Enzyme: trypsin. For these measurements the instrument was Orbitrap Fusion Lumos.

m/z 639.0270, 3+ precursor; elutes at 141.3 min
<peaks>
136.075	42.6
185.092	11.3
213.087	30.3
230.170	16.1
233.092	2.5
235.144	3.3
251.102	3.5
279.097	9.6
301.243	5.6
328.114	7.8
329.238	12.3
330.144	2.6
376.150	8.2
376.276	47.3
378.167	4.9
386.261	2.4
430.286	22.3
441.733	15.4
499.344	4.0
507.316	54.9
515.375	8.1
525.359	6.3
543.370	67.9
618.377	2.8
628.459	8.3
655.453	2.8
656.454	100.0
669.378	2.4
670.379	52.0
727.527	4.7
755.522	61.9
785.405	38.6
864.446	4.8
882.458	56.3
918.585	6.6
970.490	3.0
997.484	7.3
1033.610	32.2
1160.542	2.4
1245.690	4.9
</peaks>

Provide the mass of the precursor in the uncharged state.
With 1.00728 as the proton mass, (m/z − 1.00728) × 3 = 1914.059 Da.

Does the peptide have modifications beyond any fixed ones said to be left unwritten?
Yes, this peptide carries a TMT 6/10/11-plex tag on the N-terminus and a TMT 6/10/11-plex tag on K12.

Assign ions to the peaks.
y1: 376.276
y2: 507.316
y3: 670.379
y4: 785.405
y5: 882.458
y5(2+): 441.733
y6: 997.484
y7: 1160.542
b1: 329.238
b2: 430.286
b3: 543.370
b4: 656.454
b5: 755.522
b6: 918.585
b7: 1033.610
b9: 1245.690
y5-H2O: 864.446
b3-H2O: 525.359
a1: 301.243
a3: 515.375
a4: 628.459
a5: 727.527
int. DP-CO: 185.092
int. DP: 213.087
int. YD-CO: 251.102
int. YD: 279.097
int. DPD: 328.114
int. YDP: 376.150
int. VYD: 378.167
immonium Y: 136.075
whole tag: 230.170

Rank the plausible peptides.
(tmt)-VTLIVYDPDYMK(tmt) (confident)

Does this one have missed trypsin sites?
No missed cleavages.

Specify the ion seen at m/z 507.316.
You are looking at y2 at m/z 507.316, which corresponds to the last 2 residues (MK), charge 1+.

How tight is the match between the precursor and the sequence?
A theoretical m/z of 639.0265 puts the error at +0.7 ppm.

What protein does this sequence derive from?
Cytochrome P450 family 4 subfamily A member 11 (CYP4A11, A0ABI7ZPL5), residues 95 to 106.